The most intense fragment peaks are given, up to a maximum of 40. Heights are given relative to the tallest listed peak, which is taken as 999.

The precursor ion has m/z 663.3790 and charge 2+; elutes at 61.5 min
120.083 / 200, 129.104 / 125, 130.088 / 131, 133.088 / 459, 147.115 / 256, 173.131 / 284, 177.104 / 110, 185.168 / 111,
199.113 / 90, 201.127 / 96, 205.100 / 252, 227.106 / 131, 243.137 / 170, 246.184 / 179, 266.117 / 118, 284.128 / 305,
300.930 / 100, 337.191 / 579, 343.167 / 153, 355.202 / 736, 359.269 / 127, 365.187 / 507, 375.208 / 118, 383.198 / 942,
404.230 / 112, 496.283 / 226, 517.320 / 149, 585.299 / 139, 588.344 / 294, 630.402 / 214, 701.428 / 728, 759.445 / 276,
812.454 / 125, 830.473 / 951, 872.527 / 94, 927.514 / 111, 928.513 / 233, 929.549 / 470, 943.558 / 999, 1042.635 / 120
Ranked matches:
- (pyro)-EATVLELNDLVK (confidence 75%)
Ion assignments: y8+ at 943.558, y7+ at 830.473, b4+ at 383.198, a4+ at 355.202, y6+ at 701.428, b4-H2O+ at 365.187, b3+ at 284.128, y5+ at 588.344, internal TV-CO at 173.131, y1+ at 147.115, b5+ at 496.283, y2+ at 246.184, internal LE at 243.137, internal LND at 343.167, y1-NH3+ at 130.088, y3+ at 359.269, y1-H2O+ at 129.104, y7-H2O+ at 812.454, y9+ at 1042.635, b3-H2O+ at 266.117, internal TV at 201.127

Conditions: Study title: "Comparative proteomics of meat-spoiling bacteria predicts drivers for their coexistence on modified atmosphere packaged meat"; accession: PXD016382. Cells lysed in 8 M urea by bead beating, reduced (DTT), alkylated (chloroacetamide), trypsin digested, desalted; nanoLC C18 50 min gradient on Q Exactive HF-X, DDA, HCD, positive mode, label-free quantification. Cleaved with trypsin. The instrument in this experiment was Q Exactive HF-X; ions were fragmented by HCD.